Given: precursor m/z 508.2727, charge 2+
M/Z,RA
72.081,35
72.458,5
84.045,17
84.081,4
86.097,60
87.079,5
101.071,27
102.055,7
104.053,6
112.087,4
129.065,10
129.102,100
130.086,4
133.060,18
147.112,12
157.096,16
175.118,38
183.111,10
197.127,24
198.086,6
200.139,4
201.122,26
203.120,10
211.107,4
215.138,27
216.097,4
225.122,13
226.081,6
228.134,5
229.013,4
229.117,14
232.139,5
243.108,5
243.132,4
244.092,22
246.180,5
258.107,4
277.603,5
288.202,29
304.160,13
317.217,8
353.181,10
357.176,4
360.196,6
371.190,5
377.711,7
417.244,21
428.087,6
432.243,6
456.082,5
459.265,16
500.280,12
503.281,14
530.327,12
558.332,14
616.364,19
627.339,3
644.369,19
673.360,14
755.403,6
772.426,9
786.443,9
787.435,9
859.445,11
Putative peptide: ELENIIER (prob. 90%)
Modifications: none
Elemental formula: C43H74N12O16
Intensity explained: 29%
Neutral mass: 1014.531 Da
Residues whose order the peaks leave open: E1-L2
Explained peaks: L/I immonium = 86.097; y1 = 175.118; a2 = 215.138; y3 = 417.244; y5 = 644.369; E-H2O immonium = 84.045; y2 = 304.160; b2-H2O = 225.122; y4 = 530.327; a1 = 102.055; y6-H2O = 755.403; R-NH3 immonium = 112.087; b2 = 243.132; internal LEN = 357.176; y5-NH3 = 627.339

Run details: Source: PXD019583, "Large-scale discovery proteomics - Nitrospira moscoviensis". Source species: Nitrospira moscoviensis. Sample details: run type: fraction series; strain: M-1; genome: NZ_CP011801.1; material: cells; medium: NOB mineral salts medium with nitrite; setting: membrane bioreactor, steady state; extract: soluble protein fraction, high pH reversed-phase fractionated; fraction: high pH fraction 2. Digestion: trypsin. Measured on Q Exactive.